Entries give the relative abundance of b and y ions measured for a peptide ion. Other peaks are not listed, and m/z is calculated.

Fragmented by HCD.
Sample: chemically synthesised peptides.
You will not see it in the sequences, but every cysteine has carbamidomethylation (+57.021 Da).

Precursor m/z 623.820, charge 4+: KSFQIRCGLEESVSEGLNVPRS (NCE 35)
<pre>
[106.050, 36] y1
[254.154, 11] b6+++
[262.151, 7] y2
[359.204, 84] y3
[458.272, 30] y4
[545.795, 9] b9++
[572.315, 100] y5
[610.316, 30] b10++
[674.838, 32] b11++
[718.354, 48] b12++
[742.421, 47] y7
[767.888, 12] b13++
[811.404, 25] b14++
[871.463, 26] y8
[904.436, 20] b16++
[944.963, 14] y17++
[958.495, 19] y9
</pre>

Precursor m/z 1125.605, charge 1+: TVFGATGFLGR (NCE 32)
<pre>
[175.119, 100] y1
[201.123, 24] b2
[232.140, 20] y2
[345.224, 23] y3
[348.192, 15] b3
[405.213, 16] b4
[476.250, 28] b5
[492.293, 14] y4
[549.314, 41] y5
[634.320, 26] b7
[650.362, 27] y6
[721.399, 19] y7
[778.421, 22] y8
[781.388, 28] b8
[925.489, 27] y9
[1024.557, 17] y10
</pre>

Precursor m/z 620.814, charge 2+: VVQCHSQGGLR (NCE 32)
<pre>
[175.119, 32] y1
[199.144, 39] b2
[327.203, 31] b3
[377.701, 18] y7++
[402.246, 17] y4
[457.717, 36] y8++
[487.233, 12] b4
[521.746, 67] y9++
[530.305, 19] y5
[571.280, 51] y10++
[617.337, 66] y6
[754.395, 74] y7
[914.426, 100] y8
[1042.485, 68] y9
</pre>

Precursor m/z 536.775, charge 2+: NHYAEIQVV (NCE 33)
<pre>
[118.086, 15] y1
[217.155, 23] y2
[252.109, 27] b2
[364.672, 4] b6++
[415.172, 21] b3
[486.210, 19] b4
[615.252, 100] b5
[728.336, 62] b6
[856.395, 41] b7
[955.463, 3] b8
</pre>

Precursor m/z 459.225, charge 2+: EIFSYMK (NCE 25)
<pre>
[147.113, 15] y1
[243.134, 8] b2
[278.153, 22] y2
[338.162, 40] y5++
[394.704, 2] y6++
[441.217, 42] y3
[528.249, 87] y4
[675.317, 100] y5
[788.401, 2] y6
</pre>